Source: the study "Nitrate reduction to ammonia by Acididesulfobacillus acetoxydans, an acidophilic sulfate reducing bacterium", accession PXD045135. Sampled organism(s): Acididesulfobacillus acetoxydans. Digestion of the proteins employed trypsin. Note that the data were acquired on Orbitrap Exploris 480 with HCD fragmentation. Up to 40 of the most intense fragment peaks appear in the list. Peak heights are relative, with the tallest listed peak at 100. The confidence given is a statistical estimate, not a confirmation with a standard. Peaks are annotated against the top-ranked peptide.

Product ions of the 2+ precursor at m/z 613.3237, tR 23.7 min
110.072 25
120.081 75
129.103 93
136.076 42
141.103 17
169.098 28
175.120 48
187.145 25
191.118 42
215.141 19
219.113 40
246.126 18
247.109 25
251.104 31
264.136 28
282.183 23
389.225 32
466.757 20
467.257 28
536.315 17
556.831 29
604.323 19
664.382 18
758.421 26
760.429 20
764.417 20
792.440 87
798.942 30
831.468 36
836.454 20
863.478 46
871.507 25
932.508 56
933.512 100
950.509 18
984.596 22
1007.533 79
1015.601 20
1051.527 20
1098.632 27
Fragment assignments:
  120.081 imm(F)
  136.076 imm(Y)
  175.120 y1
  191.118 a2
  219.113 b2
  466.757 y9-H2O²⁺
  604.323 prec-H2O²⁺
  664.382 y5
  792.440 y7
  863.478 y8
  932.508 y9-H2O
  950.509 y9
  1007.533 y10
  1051.527 b11
Plausible peptides:
1. FAGSAGAQVYVR	0.99
PTMs: none
Cleavages seen: 6 of 11
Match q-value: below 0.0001
Protein's organism: Acididesulfobacillus acetoxydans
Measured neutral mass: 1224.633 Da
Order not fixed by the main ion series: F1-A2, G6-A7, Q8-V11
Probable second peptide in the scan: KNIIDLGLNAR, 2+, precursor 613.87. Ions: y7 758.421, y8 871.507, y9 984.596, y10 1098.632